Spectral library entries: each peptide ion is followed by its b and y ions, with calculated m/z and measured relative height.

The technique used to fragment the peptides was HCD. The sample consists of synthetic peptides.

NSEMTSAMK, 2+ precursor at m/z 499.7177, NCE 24
147.113|140 (y1)
202.082|609 (b2)
278.153|90 (y2)
331.125|250 (b3)
334.659|20 (y6++)
349.190|70 (y3)
399.180|10 (y7++)
436.222|210 (y4)
442.696|120 (y8++)
462.165|30 (b4)
537.270|500 (y5)
563.213|20 (b5)
668.311|999 (y6)
797.353|999 (y7)
884.385|300 (y8)

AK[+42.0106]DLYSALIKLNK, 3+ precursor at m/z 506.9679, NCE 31
147.113|120 (y1)
242.150|599 (b2)
261.156|240 (y2)
308.213|60 (y5++)
357.177|420 (b3)
360.682|20 (b6++)
364.755|110 (y6++)
374.240|300 (y3)
400.274|130 (y7++)
443.790|310 (y8++)
470.261|180 (b4)
502.335|519 (y4)
525.321|629 (y9++)
581.863|200 (y10++)
615.419|619 (y5)
633.324|80 (b5)
639.377|999 (y11++)
720.356|70 (b6)
724.430|230 (y12++)
728.503|460 (y6)
791.393|70 (b7)
799.540|410 (y7)
886.572|939 (y8)
1049.635|420 (y9)
1162.719|30 (y10)

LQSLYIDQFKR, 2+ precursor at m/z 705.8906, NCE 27
175.119|120 (y1)
242.150|659 (b2)
303.214|40 (y2)
329.182|310 (b3)
403.730|10 (y6++)
442.266|60 (b4)
450.282|50 (y3)
485.261|60 (y7++)
541.803|60 (y8++)
578.341|220 (y4)
585.319|360 (y9++)
605.329|50 (b5)
649.349|200 (y10++)
693.368|330 (y5)
718.413|20 (b6)
806.452|410 (y6)
833.440|30 (b7)
969.515|609 (y7)
1082.599|200 (y8)
1169.631|999 (y9)
1297.690|20 (y10)

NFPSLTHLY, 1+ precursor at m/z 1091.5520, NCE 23
359.171|20 (b3)
432.224|310 (y3)
533.272|200 (y4)
646.356|60 (y5)
660.335|70 (b6)
733.388|20 (y6)
830.441|769 (y7)
910.478|999 (b8)
977.509|110 (y8)

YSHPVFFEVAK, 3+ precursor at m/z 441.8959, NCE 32
147.113|599 (y1)
218.150|999 (y2)
292.645|40 (b5++)
297.168|70 (y5++)
317.218|679 (y3)
388.162|699 (b3)
446.261|699 (y4)
468.763|140 (y8++)
485.214|140 (b4)
537.293|40 (y9++)
580.809|70 (y10++)
584.283|729 (b5)
593.329|869 (y5)
731.351|350 (b6)
740.398|619 (y6)
839.466|150 (y7)
878.420|40 (b7)
936.519|949 (y8)
1007.462|80 (b8)

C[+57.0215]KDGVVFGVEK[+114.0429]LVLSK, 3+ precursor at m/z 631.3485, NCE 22
147.113|270 (y1)
234.145|599 (y2)
289.133|50 (b2)
347.229|500 (y3)
401.263|60 (y6++)
403.697|60 (b7++)
432.208|260 (b8++)
446.297|330 (y4)
465.785|170 (y7++)
481.742|140 (b9++)
515.319|200 (y8++)
543.830|320 (y9++)
546.263|110 (b10++)
559.381|250 (y5)
560.250|150 (b5)
617.364|450 (y10++)
659.318|519 (b6)
667.332|220 (b11++)
723.874|549 (b12++)
744.943|90 (y13++)
773.408|729 (b13++)
801.519|320 (y6)
802.456|350 (y14++)
806.387|250 (b7)
829.950|999 (b14++)
863.408|300 (b8)
873.466|400 (b15++)
930.562|460 (y7)
962.476|200 (b9)
1086.652|270 (y9)

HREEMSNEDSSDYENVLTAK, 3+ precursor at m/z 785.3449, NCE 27
147.113|307 (y1)
218.150|192 (y2)
319.198|320 (y3)
342.150|77 (b5++)
432.282|307 (y4)
442.688|179 (b7++)
469.253|77 (y8++)
507.209|538 (b8++)
531.350|102 (y5)
564.722|999 (b9++)
608.238|423 (b10++)
645.393|166 (y6)
651.754|128 (b11++)
671.312|269 (y12++)
683.293|128 (b5)
709.268|435 (b12++)
774.436|307 (y7)
790.800|141 (b13++)
855.321|128 (b14++)
884.368|128 (b7)
912.342|179 (b15++)
937.499|359 (y8)
961.877|166 (b16++)
1013.411|115 (b8)
1052.526|359 (y9)
1139.558|346 (y10)
1226.590|205 (y11)
1341.617|154 (y12)

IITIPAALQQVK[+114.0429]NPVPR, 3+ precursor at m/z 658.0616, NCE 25
227.175|150 (b2)
272.172|80 (y2)
328.223|120 (b3)
441.307|30 (b4)
468.293|60 (y4)
582.336|70 (y5)
682.394|30 (y11++)
717.912|20 (y12++)
766.439|999 (y13++)
822.981|70 (y14++)
824.474|60 (y6)
851.007|30 (b15++)
873.505|280 (y15++)
923.542|30 (y7)
930.047|20 (y16++)
1051.601|30 (y8)
1179.659|30 (y9)
1292.743|10 (y10)

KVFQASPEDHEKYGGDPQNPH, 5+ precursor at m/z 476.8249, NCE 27
156.077|260 (y1)
228.171|40 (b2)
252.152|70 (b4++)
253.130|150 (y2)
287.671|40 (b5++)
296.646|220 (y5++)
331.187|50 (b6++)
367.172|70 (y3)
375.239|70 (b3)
495.231|30 (y4)
498.552|10 (y13+++)
503.298|140 (b4)
541.566|30 (y14+++)
573.917|999 (y15+++)
574.335|150 (b5)
592.284|210 (y5)
596.944|80 (b16+++)
602.927|280 (y16+++)
621.281|30 (y11++)
626.607|80 (y17+++)
629.295|60 (b17+++)
661.367|10 (b6)
689.810|30 (y12++)
747.324|40 (y13++)
764.332|20 (y7)
811.845|20 (y14++)
821.354|30 (y8)
860.372|30 (y15++)
894.913|10 (b16++)

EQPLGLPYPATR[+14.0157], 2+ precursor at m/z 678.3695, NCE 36
189.135|60 (y1)
258.108|110 (b2)
355.161|10 (b3)
359.698|20 (y6++)
458.272|90 (y4)
525.267|10 (b5)
621.336|40 (y5)
638.351|10 (b6)
718.388|999 (y6)
831.472|60 (y7)
888.494|330 (y8)
1001.578|70 (y9)
1098.631|310 (y10)